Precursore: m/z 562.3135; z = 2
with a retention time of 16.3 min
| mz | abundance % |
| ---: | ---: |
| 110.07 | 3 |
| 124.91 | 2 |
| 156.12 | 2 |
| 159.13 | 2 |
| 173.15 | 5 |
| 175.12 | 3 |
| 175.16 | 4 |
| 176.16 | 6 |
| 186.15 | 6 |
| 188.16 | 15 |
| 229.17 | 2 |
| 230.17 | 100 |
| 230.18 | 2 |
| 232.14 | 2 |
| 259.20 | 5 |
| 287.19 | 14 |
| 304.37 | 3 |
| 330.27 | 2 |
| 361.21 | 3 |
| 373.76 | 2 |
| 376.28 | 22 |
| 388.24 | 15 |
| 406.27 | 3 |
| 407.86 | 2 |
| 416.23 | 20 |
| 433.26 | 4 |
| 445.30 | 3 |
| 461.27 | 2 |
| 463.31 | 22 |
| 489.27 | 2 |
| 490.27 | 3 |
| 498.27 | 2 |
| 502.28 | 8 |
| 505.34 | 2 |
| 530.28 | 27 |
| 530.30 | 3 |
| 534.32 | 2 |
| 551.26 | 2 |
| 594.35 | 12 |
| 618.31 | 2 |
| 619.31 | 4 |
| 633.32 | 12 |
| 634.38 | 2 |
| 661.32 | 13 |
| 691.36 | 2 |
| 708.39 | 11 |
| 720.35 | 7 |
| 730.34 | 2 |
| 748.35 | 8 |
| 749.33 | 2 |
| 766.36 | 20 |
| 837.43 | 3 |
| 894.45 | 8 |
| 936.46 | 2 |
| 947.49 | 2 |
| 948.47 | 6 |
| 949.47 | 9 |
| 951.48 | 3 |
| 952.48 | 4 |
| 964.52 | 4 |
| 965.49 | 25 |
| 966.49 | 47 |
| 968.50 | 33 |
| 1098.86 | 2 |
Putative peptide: (+229.16)-GEAGM(+15.99)GK(+229.16), strong, 85%
Modified residues: a TMT 6/10/11-plex tag on the N-terminus, oxidation on M5 and a TMT 6/10/11-plex tag on K7 | Mass error: +1.4 ppm | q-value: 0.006 | Organism: Homo sapiens
Peaks accounted for: intact tag 230.17; a1 259.20; b1 287.19; y1 376.28; a2 388.24; b2 416.23; y5-NH3 691.36; y5 708.39; a6 720.35; b6-H2O 730.34; b6 748.35; y6 837.43

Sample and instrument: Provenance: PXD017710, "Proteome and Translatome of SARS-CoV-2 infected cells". Species of origin: Homo sapiens. Recorded for this sample: run type: fraction series; material: cells; fraction: 3. The proteins underwent trypsin digestion. The mass spectrometer used was Q Exactive HF, with HCD as the fragmentation method.